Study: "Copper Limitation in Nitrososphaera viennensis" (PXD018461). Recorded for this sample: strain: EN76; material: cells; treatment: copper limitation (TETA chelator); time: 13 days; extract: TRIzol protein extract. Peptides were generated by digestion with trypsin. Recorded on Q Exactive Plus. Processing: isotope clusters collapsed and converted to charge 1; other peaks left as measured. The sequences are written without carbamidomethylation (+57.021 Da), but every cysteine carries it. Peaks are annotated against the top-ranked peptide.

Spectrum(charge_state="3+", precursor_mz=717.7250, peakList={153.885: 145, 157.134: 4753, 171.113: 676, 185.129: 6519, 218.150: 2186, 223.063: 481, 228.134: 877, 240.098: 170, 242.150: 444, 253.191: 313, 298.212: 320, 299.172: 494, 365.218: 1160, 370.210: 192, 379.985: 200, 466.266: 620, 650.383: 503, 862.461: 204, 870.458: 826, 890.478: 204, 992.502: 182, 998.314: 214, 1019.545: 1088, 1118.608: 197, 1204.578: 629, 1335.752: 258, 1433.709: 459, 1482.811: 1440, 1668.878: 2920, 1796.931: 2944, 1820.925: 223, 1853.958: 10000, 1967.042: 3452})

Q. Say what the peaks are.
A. y2 218.150, y3 365.218, y4 466.266, y6 650.383, y8 862.461, y12 1335.752, y13 1482.811, y15 1668.878, y16++ 870.458, y17 1796.931, y18 1853.958, y19 1967.042, y20++ 1019.545, b2 185.129, b3 298.212, a2 157.134, int LG 171.113, int LGG 228.134, int ALG 242.150, int ALGG 299.172

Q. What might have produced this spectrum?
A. LALGGAGEFFGIRPDLATFAK
ID confidence: confident, 99%

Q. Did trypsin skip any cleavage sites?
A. There are none.

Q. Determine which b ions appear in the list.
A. b2 and b3.

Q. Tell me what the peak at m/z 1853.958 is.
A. m/z 1853.958 is labelled y18, which refers to the last 18 residues (GGAGEFFGIRPDLATFAK), charge 1+.